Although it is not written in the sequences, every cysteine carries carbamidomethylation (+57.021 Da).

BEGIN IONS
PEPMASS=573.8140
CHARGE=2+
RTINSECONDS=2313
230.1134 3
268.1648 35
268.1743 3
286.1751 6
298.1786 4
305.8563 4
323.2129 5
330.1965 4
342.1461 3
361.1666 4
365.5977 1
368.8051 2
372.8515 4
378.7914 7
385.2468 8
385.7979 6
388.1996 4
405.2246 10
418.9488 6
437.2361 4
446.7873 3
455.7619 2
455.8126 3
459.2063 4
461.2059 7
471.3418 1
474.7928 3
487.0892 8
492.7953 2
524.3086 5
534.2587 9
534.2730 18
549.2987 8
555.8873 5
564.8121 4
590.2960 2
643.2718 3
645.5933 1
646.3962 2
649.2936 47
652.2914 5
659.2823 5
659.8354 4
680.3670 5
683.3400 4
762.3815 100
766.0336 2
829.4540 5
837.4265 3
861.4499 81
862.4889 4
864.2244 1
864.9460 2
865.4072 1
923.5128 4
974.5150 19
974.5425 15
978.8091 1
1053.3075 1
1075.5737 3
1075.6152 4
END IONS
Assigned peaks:
* 405.2246 = y3
* 534.2730 = y4
* 649.2936 = y5
* 762.3815 = y6
* 861.4499 = y7
* 974.5425 = y8
* 1075.5737 = y9
* 286.1751 = b3
* 385.2468 = b4
* 388.1996 = y3-NH3
* 268.1648 = b3-H2O
* 564.8121 = prec-H2O++
Putative peptide: ATIVLDEMVR, probability 99%
Modifications: none
Precursor error: +1.7 ppm
Share of listed intensity explained: 62%
Bond coverage: 7 of 9
From protein: Multimodular transpeptidase-transglycosylase PbpX (pbpX, A0A0H3C6C5)
Taxon: Caulobacter vibrioides

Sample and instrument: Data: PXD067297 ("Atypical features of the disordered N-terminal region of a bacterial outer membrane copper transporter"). Origin (species): Caulobacter vibrioides NA1000. Recorded for this sample: strain: NA1000; medium: PYE. The enzyme used for digestion was trypsin. Data were collected on timsTOF Pro.